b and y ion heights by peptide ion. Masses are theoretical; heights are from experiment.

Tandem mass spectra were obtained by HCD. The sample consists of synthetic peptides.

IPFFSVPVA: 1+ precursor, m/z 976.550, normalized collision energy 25
211.144 21 <b2>
286.176 198 <y3>
358.213 45 <b3>
385.245 42 <y4>
505.281 112 <b4>
592.313 135 <b5>
619.345 15 <y6>
691.381 1000 <b6>
766.413 13 <y7>
788.434 28 <b7>
863.466 20 <y8>
887.503 87 <b8>

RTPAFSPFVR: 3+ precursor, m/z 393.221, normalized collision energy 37
175.119 402 <y1>
178.108 12 <b3++>
258.156 316 <b2>
259.658 194 <y4++>
274.187 185 <y2>
355.209 27 <b3>
421.256 615 <y3>
426.246 1000 <b4>
518.309 890 <y4>
573.314 385 <b5>
605.341 232 <y5>
660.346 42 <b6>
752.409 48 <y6>

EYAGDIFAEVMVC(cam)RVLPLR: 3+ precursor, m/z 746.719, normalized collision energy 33
175.119 104 <y1>
293.113 131 <b2>
364.150 22 <b3>
385.256 58 <y3>
457.274 9 <y7++>
498.340 13 <y4>
506.808 28 <y8++>
536.199 23 <b5>
572.328 68 <y9++>
597.408 9 <y5>
621.862 140 <y10++>
686.384 184 <y11++>
721.902 486 <y12++>
795.436 1000 <y13++>
851.978 393 <y14++>
909.492 156 <y15++>
938.003 510 <y16++>
973.521 636 <y17++>
1055.053 21 <y18++>

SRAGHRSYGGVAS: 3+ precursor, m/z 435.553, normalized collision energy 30
106.050 324 <y1>
177.087 216 <y2>
244.140 15 <b2>
315.178 4 <b3>
333.177 18 <y4>
333.183 18 <b6++>
376.699 9 <b7++>
458.231 12 <b8++>
486.742 34 <b9++>
509.258 5 <b5>
515.252 937 <b10++>
564.786 1000 <b11++>
600.305 440 <b12++>
609.310 18 <y12++>
1029.497 4 <b10>

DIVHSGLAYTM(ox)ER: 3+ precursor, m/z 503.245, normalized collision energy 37
175.119 417 <y1>
226.102 13 <y3++>
229.118 169 <b2>
276.626 57 <y4++>
304.162 246 <y2>
328.187 29 <b3>
358.158 38 <y5++>
451.197 365 <y3>
465.246 348 <b4>
552.245 1000 <y4>
590.774 36 <y10++>
609.299 621 <b6>
640.309 19 <y11++>
715.308 377 <y5>
722.383 694 <b7>
786.345 115 <y6>
793.420 328 <b8>
956.451 42 <y8>
956.484 42 <b9>
1043.483 46 <y9>

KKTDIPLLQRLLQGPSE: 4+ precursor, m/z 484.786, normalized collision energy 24
129.102 41 <b2++>
148.060 1000 <y1>
235.092 222 <y2>
237.140 50 <b4++>
257.197 16 <b2>
293.682 250 <b5++>
332.145 139 <y3>
342.208 177 <b6++>
389.167 191 <y4>
398.584 59 <b10+++>
398.750 310 <b7++>
436.278 72 <b11+++>
455.292 223 <b8++>
473.272 140 <b4>
473.973 73 <b12+++>
514.280 13 <y9++>
516.659 420 <b13+++>
517.225 31 <y5>
519.321 41 <b9++>
535.666 863 <b14+++>
568.017 35 <b15+++>
570.822 36 <y10++>
586.356 318 <b5>
597.028 164 <b16+++>
597.372 218 <b10++>
627.364 18 <y11++>
653.914 244 <b11++>
675.891 142 <y12++>
710.456 564 <b12++>
774.485 586 <b13++>
796.493 61 <b7>
802.996 960 <b14++>
909.577 19 <b8>

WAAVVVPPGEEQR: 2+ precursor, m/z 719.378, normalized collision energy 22
175.119 2 <y1>
258.124 67 <b2>
303.178 6 <y2>
329.161 146 <b3>
406.698 30 <y7++>
428.229 207 <b4>
432.220 3 <y3>
505.767 2 <y9++>
527.298 357 <b5>
590.820 12 <y11++>
618.284 6 <y5>
626.366 387 <b6>
715.337 30 <y6>
723.419 10 <b7>
812.390 1000 <y7>
911.458 258 <y8>
1010.527 216 <y9>
1109.595 50 <y10>
1135.578 2 <b11>
1180.632 36 <y11>
1251.669 4 <y12>
1263.637 1 <b12>

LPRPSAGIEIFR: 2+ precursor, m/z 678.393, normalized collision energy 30
175.119 796 <y1>
211.144 109 <b2>
367.245 397 <b3>
435.271 386 <y3>
461.261 115 <b9++>
573.325 421 <y10++>
921.515 612 <b9>
989.541 1000 <y9>
1034.599 122 <b10>
1181.668 188 <b11>

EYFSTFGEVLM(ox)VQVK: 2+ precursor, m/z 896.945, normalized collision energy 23
147.113 152 <y1>
246.181 165 <y2>
293.113 277 <b2>
374.240 293 <y3>
440.182 200 <b3>
473.308 249 <y4>
527.214 89 <b4>
583.318 16 <y10++>
620.344 371 <y5>
628.261 94 <b5>
633.842 39 <y11++>
677.358 63 <y12++>
733.428 476 <y6>
750.892 337 <y13++>
775.330 142 <b6>
832.496 338 <y7>
961.394 55 <b8>
1018.560 1000 <y9>
1060.462 135 <b9>
1165.629 528 <y10>
1173.546 84 <b10>
1266.676 201 <y11>
1320.582 56 <b11>
1353.708 247 <y12>
1419.650 67 <b12>
1500.777 63 <y13>
1547.709 28 <b13>
1646.777 31 <b14>

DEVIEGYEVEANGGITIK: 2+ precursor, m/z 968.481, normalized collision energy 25
147.113 127 <y1>
245.077 491 <b2>
260.197 61 <y2>
344.145 1000 <b3>
361.245 228 <y3>
457.229 311 <b4>
531.350 61 <y5>
586.272 125 <b5>
588.372 84 <y6>
643.293 104 <b6>
702.414 154 <y7>
740.370 40 <y14++>
773.452 250 <y8>
796.912 68 <y15++>
806.357 136 <b7>
902.494 554 <y9>
935.399 145 <b8>
1001.563 383 <y10>
1034.468 104 <b9>
1130.605 442 <y11>
1163.510 56 <b10>
1293.668 250 <y12>
1350.690 815 <y13>
1479.733 635 <y14>
1592.817 105 <y15>

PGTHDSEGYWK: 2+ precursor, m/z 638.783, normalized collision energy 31
147.113 814 <y1>
155.081 367 <b2>
256.129 278 <b3>
333.192 816 <y2>
391.159 46 <b8++>
393.188 217 <b4>
508.215 461 <b5>
511.222 697 <y8++>
553.277 345 <y4>
561.746 385 <y9++>
565.731 72 <b10++>
590.257 704 <y10++>
595.247 78 <b6>
682.320 66 <y5>
724.290 243 <b7>
769.352 514 <y6>
781.311 357 <b8>
884.378 769 <y7>
944.374 1000 <b9>
1021.437 458 <y8>
1122.485 126 <y9>
1130.454 399 <b10>
1179.506 295 <y10>